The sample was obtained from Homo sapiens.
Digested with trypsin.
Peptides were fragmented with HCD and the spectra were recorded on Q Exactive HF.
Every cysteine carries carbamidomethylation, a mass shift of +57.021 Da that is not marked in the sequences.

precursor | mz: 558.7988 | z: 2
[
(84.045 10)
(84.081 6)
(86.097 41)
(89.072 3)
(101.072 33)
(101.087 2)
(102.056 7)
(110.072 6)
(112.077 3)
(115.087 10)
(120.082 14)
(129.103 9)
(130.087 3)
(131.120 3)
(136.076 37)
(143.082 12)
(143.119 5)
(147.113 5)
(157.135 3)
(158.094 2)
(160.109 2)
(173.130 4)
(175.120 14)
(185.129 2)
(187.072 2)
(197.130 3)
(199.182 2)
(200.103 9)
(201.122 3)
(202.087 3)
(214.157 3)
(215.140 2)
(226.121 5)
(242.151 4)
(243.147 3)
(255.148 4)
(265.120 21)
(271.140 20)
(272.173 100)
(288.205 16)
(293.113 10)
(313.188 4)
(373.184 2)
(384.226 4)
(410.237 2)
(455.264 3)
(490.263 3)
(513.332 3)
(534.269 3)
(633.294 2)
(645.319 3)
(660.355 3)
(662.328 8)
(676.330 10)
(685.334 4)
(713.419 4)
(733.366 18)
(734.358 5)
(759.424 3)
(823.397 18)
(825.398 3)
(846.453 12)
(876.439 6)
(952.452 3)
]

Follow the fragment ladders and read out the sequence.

With m/z 558.7988 and charge 2+, the precursor has a neutral mass of 1115.583 Da.

From the C-terminus, the y series, with water plus one proton (19.018) as its origin:
y1 175.120: +156.102 = R
y2 272.173: +97.053 = P
y4 534.269: +262.096 = a gap that fits D + F, or M + M (order open)
y5 662.328: +128.059 = Q
y6 733.366: +71.038 = A
y7 846.453: +113.087 = L/I
Between the last y ion and the whole peptide (MH+): 270.14 = a gap that fits N + R (order open)

b ladder from the N-terminus, baseline proton = 1.007:
b2 143.082: +142.075 = a mass that would fit A + A
b3 271.140: +128.058 = Q
b4 384.226: +113.086 = L/I
b5 455.264: +71.038 = A

Result: [gap 142.075]QLAQ[gap 262.096]PR, incomplete where a mass is shown. Each L may be isoleucine.

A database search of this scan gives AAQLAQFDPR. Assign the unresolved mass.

AA accounts for the 142.075 gap (calc. 142.074).
FD accounts for the 262.096 gap (calc. 262.095).
Peptide mass: 1115.572 Da (calculated).

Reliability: 0.99
Fragment ions: 175.120: y1; 272.173: y2; 534.269: y4; 662.328: y5; 733.366: y6; 846.453: y7; 143.082: b2; 271.140: b3; 384.226: b4; 455.264: b5; 158.094: y1-NH3; 255.148: y2-NH3; 115.087: a2; 243.147: a3; 157.135: internal LA-CO; 185.129: internal LA; 200.103: internal AQ; 214.157: internal QL-CO; 242.151: internal QL; 313.188: internal AQL; 84.045: immonium Q-NH3; 86.097: immonium L/I; 101.072: immonium Q; 120.082: immonium F